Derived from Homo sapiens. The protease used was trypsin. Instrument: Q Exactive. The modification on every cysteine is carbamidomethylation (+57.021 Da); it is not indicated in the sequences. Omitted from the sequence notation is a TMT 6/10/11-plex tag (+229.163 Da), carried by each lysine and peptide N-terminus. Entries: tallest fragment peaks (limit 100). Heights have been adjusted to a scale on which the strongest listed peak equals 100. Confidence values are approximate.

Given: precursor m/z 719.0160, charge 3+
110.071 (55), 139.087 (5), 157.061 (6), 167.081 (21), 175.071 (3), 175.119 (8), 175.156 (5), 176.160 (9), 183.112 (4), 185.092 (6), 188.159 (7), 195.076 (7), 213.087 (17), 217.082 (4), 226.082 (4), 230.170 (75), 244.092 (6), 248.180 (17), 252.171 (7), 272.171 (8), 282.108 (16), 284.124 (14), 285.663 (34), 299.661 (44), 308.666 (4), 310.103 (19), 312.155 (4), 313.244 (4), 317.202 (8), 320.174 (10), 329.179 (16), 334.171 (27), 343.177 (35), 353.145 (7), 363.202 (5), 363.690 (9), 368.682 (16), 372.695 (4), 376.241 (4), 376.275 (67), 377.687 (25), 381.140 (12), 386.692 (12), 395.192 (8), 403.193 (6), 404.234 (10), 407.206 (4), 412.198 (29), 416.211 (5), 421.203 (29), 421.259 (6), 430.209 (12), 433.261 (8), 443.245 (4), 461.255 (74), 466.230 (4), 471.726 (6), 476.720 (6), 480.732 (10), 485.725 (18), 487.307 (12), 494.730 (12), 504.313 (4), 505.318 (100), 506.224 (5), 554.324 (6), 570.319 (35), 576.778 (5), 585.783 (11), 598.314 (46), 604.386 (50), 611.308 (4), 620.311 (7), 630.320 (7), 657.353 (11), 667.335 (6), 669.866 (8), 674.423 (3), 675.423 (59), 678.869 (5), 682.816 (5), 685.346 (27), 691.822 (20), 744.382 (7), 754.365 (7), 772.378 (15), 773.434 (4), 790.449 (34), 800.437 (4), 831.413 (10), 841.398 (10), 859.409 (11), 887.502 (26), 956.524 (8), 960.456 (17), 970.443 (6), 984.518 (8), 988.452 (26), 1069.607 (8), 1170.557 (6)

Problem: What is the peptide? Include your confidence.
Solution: SSGHSSSELS[+79.9663]PDAVEK (0.99)

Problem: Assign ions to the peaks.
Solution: 110.071 [imm(H)]; 157.061 [internal SS-H2O]; 175.071 [internal SS]; 185.092 [internal PD-CO]; 213.087 [internal PD]; 217.082 [internal SE]; 230.170 [whole tag]; 284.124 [internal PDA]; 299.661 [b(4) 2+]; 317.202 [b(1)]; 334.171 [b(5)-H2O 2+]; 343.177 [b(5) 2+]; 376.241 [a(2)]; 376.275 [y(1)]; 377.687 [b(6)-H2O 2+]; 386.692 [b(6) 2+]; 404.234 [b(2)]; 421.203 [b(7)-H2O 2+]; 430.209 [b(7) 2+]; 433.261 [a(3)]; 443.245 [b(3)-H2O]; 461.255 [b(3)]; 485.725 [b(8)-H2O 2+]; 487.307 [y(2)-H2O]; 494.730 [b(8) 2+]; 505.318 [y(2)]; 570.319 [a(4)]; 585.783 [b(10)-H3PO4 2+]; 598.314 [b(4)]; 604.386 [y(3)]; 657.353 [a(5)]; 667.335 [b(5)-H2O]; 675.423 [y(4)]; 685.346 [b(5)]; 691.822 [b(12)-H3PO4 2+]; 744.382 [a(6)]; 754.365 [b(6)-H2O]; 772.378 [b(6)]; 790.449 [y(5)]; 831.413 [a(7)]; 841.398 [b(7)-H2O]; 859.409 [b(7)]; 887.502 [y(6)]; 956.524 [y(7)-H3PO4]; 960.456 [a(8)]; 970.443 [b(8)-H2O]; 988.452 [b(8)]; 1069.607 [y(8)-H3PO4]; 1170.557 [b(10)-H3PO4]

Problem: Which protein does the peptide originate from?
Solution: Serine/arginine repetitive matrix protein 2 (SRRM2, Q9UQ35), residues 1378 to 1393.

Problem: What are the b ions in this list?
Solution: b1, b2, b3, b4, b5, b6, b7 and b8.

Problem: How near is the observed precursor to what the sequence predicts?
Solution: By calculation the m/z is 719.0155, which means an error of +0.7 ppm.

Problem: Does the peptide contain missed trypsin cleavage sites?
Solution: No missed cleavages.